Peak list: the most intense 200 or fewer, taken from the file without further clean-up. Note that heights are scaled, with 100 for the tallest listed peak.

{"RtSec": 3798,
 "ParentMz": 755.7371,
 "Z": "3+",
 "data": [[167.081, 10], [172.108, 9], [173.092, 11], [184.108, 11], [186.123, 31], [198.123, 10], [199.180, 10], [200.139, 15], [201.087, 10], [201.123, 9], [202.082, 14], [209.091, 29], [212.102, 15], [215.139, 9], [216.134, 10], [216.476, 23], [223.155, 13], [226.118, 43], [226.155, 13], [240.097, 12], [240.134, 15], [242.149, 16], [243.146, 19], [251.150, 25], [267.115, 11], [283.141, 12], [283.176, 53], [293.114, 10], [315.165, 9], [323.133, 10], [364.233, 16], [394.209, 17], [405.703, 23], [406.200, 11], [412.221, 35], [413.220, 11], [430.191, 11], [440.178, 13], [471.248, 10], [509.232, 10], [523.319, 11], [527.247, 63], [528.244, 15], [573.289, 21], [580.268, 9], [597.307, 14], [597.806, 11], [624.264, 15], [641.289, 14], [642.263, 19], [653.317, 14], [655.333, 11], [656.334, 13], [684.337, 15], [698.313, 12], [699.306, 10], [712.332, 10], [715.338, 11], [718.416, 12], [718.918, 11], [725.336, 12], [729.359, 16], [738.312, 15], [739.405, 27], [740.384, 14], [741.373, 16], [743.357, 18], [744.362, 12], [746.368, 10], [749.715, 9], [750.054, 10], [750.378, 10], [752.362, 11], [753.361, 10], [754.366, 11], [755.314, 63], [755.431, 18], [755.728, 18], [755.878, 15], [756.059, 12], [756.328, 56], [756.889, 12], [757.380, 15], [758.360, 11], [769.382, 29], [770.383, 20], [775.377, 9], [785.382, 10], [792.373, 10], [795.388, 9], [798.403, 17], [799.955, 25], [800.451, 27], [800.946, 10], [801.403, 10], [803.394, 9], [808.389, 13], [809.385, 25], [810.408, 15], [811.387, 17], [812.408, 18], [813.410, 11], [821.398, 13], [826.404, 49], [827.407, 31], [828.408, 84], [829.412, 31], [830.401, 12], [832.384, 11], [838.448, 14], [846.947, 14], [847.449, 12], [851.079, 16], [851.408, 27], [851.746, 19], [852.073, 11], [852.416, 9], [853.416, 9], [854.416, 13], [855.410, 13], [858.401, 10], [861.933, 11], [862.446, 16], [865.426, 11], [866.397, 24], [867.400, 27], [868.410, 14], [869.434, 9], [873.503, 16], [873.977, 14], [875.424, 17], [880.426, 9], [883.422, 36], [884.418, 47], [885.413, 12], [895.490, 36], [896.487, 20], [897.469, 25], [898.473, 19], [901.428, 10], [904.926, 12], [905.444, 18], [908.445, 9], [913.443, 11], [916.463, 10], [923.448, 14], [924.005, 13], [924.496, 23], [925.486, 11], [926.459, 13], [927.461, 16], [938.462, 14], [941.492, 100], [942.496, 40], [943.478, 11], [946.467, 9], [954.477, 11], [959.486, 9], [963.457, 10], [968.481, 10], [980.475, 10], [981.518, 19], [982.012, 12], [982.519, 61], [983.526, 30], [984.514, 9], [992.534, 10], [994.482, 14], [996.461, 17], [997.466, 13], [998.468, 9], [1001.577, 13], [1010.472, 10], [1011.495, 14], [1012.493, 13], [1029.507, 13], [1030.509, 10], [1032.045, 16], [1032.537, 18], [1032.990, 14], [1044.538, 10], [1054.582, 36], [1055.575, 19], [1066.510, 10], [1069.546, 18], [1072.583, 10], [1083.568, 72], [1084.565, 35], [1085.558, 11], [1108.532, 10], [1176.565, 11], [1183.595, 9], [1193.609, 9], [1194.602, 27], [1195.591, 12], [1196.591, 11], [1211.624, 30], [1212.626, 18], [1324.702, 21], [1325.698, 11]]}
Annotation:
  173.092 b3^2+
  240.134 b2-H2O
  405.703 b8-H2O^2+
  406.200 b8-NH3^2+
  471.248 b9^2+
  523.319 y4
  573.289 b5
  597.307 y11-H2O^2+
  597.806 y11-H2O^2+ M+1
  653.317 b6-NH3
  739.405 y6
  757.380 b7
  798.403 b16-H2O^2+
  810.408 b8-H2O
  811.387 b8-NH3
  828.408 b8
  829.412 b8 M+1
  838.448 y16-NH3^2+
  846.947 y16^2+
  847.449 y16^2+ M+1
  895.490 y8
  896.487 y8 M+1
  941.492 b9
  942.496 b9 M+1
  982.519 y9
  983.526 y9 M+1
  1054.582 b10
  1083.568 y10
  1084.565 y10 M+1
  1193.609 y11-H2O
  1194.602 y11-NH3
  1211.624 y11
  1212.626 y11 M+1
  1324.702 y12
  1325.698 y12 M+1
Proposed peptide: KESDLPSAILQTSGVSEFTKK, probability 99%
Theoretical neutral mass: 2264.1900 Da | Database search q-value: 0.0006 | Neutral mass: 2264.189 Da | Order not fixed by the main ion series: K1-S3, D4-L5, P6-S7, G14-V15, S16-E17, F18-K21

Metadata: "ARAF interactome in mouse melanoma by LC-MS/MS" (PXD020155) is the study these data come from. Species: Mus musculus. The sample: strain: NRAS-mutated mouse melanoma cells; material: cultured melanoma cells; medium: HAM F-12 with 10% fetal bovine serum; extract: anti-ARAF immunoprecipitation, on-bead tryptic digest. Digestion protease: trypsin. Spectra were recorded on Q Exactive HF-X using HCD fragmentation.